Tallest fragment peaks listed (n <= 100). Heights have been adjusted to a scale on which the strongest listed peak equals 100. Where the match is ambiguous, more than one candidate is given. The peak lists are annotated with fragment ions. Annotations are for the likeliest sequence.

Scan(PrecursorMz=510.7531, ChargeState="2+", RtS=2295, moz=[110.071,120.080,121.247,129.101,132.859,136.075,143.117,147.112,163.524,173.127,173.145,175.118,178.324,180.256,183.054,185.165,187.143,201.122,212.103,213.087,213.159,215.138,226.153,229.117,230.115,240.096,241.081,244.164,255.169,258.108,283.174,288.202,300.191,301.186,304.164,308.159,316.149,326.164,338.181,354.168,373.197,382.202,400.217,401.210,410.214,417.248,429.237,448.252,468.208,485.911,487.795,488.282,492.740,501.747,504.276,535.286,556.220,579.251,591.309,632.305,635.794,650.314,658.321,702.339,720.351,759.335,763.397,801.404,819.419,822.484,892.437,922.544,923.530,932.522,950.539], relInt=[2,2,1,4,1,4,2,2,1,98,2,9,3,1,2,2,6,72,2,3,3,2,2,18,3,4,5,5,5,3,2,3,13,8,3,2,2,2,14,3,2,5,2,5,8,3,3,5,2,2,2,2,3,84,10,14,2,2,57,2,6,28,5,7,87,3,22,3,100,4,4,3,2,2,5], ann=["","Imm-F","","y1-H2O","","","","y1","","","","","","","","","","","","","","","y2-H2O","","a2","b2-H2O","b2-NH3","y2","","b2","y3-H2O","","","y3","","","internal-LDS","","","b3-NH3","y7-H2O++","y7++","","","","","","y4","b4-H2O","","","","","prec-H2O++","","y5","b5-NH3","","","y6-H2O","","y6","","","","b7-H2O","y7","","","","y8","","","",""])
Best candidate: QELDSFGPK (prob. 99%)
PTMs: none
Formula: C45H69N11O16
Calculated monoisotopic mass: 1019.4924 Da
Error: -0.7 ppm
Matched intensity: 26%
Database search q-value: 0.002
Protein's organism: Rhodotorula toruloides
Precursor neutral mass: 1019.492 Da

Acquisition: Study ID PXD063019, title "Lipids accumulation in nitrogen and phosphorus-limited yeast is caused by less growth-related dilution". Organisms in this study: Yarrowia lipolytica and Rhodotorula toruloides. Proteolysis: trypsin. Dissociation method: HCD.